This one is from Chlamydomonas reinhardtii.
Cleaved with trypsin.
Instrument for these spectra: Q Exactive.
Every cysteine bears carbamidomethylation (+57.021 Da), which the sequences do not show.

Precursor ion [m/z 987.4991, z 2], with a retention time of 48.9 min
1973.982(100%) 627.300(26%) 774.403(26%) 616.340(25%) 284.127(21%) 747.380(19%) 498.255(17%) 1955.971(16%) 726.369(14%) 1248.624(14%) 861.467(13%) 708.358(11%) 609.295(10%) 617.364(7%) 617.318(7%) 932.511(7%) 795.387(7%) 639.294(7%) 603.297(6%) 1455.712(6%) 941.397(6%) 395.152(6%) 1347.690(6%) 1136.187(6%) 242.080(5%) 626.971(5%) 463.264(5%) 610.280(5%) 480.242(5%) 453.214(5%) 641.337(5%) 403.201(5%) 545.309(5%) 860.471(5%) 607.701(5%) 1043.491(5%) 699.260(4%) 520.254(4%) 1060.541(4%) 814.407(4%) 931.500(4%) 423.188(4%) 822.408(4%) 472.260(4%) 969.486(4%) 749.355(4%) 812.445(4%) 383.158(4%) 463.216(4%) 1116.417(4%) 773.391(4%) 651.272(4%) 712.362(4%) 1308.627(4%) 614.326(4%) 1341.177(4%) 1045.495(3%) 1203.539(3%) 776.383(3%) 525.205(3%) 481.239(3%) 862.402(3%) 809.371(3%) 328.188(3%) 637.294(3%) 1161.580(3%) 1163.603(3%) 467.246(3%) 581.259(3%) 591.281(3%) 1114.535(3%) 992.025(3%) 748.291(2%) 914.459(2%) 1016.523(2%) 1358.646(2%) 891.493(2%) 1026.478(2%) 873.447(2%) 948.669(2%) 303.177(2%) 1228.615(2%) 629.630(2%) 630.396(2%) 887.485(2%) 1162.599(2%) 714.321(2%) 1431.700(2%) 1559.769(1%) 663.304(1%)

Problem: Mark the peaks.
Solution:
303.177	y2
545.309	y4
616.340	y5
747.380	y6
860.471	y7
931.500	y8
1060.541	y9
1161.580	y10
1248.624	y11
1347.690	y12
284.127	b3
498.255	b5
627.300	b6
726.369	b7
914.459	b9
1043.491	b10
1114.535	b11
1358.646	b13
1559.769	y14-H2O
480.242	b5-H2O
609.295	b6-H2O
708.358	b7-H2O
795.387	b8-H2O
1973.982	p

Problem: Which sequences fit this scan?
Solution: PADLTEVSTEALMAEIQR [almost certain]

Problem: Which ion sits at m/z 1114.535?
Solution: The peak at m/z 1114.535 comes from b11, that is, the first 11 residues (PADLTEVSTEA), charge 1+.